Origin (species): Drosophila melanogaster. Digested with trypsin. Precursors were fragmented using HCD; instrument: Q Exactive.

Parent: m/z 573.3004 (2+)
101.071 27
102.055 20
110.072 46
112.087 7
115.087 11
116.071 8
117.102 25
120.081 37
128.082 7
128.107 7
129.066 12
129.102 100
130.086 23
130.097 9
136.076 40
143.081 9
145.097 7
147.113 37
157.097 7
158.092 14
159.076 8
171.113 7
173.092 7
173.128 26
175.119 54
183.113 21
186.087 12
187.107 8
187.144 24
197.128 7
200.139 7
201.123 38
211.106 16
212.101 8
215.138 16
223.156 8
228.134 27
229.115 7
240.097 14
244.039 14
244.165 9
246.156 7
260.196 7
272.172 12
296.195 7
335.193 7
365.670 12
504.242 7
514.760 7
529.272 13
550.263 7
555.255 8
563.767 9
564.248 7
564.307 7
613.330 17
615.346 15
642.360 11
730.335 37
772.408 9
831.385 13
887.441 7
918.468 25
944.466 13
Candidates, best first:
1) VQFEIGHTSK (confident, 99%)
Mods: none
Theoretical neutral mass: 1144.5877 Da
Bonds covered: 5 of 9
Species: Drosophila melanogaster
Observed mass: 1144.586 Da
Residues whose order the peaks leave open: V1-Q2, F3-E4, G6-H7, T8-S9
Fragment annotation:
101.071 → immonium Q
102.055 → immonium E
110.072 → immonium H
120.081 → immonium F
129.102 → y1-H2O
130.086 → y1-NH3
147.113 → y1
200.139 → a2
211.106 → b2-NH3
228.134 → b2
335.193 → y3
504.242 → b4
514.760 → y9-H2O++
529.272 → y5
642.360 → y6
918.468 → y8